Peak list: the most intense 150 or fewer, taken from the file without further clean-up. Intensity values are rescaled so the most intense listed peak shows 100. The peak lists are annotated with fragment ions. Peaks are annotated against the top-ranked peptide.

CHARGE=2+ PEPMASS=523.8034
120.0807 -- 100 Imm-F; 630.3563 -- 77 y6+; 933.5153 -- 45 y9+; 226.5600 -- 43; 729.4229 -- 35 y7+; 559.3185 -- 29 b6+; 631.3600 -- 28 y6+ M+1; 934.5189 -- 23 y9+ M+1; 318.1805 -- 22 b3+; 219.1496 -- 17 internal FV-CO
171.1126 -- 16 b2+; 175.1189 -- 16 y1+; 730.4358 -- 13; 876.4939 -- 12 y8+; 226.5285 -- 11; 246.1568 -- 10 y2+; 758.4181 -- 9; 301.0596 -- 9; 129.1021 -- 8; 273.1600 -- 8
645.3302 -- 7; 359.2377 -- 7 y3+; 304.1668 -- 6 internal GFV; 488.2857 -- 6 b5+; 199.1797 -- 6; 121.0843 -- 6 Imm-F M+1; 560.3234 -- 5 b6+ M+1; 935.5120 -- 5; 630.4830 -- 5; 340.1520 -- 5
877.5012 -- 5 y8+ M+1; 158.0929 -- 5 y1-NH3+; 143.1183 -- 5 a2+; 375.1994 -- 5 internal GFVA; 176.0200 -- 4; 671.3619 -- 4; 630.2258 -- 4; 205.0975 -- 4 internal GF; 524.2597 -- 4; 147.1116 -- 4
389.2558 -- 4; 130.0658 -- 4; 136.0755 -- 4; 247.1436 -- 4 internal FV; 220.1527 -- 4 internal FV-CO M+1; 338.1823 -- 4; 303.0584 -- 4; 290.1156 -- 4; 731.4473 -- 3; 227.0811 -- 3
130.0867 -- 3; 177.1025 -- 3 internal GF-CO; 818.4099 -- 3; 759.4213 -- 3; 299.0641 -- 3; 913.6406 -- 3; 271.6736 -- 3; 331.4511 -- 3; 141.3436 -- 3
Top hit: IGFVAAELAR
Estimated confidence: 0.99
Elemental formula: C48H79N13O13 | Explained intensity: 71% | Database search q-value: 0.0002 | Order not shown by the fragments: none

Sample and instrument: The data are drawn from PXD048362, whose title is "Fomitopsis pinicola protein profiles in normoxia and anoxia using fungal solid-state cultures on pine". Organism: Fomitopsis pinicola. Protein cleavage by trypsin. Instrument used: Orbitrap Exploris 480.